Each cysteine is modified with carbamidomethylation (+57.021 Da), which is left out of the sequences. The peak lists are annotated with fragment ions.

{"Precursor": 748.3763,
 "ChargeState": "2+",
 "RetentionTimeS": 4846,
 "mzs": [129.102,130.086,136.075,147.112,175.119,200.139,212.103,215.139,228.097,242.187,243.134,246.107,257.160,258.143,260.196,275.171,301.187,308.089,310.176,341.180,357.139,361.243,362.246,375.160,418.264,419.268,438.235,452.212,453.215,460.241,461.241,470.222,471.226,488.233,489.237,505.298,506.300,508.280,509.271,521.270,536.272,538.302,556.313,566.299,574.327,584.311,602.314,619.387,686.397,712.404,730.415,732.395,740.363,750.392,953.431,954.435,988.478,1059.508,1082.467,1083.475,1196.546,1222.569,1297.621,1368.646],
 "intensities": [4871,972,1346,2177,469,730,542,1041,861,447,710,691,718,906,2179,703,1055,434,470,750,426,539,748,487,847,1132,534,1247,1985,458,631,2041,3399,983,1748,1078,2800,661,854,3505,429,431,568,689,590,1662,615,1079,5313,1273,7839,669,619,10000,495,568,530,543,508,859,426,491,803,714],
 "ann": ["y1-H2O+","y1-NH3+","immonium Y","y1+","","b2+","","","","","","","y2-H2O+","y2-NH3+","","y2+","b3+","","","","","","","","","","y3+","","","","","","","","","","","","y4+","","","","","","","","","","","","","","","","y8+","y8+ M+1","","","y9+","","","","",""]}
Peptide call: KATIENSQDAYQK [90%]
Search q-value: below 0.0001
Protein's organism: Danio rerio
Precursor neutral mass: 1494.738 Da

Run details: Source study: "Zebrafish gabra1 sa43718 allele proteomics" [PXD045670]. Sample from Danio rerio. Digestion enzyme: trypsin. Mass spectrometer: Q Exactive.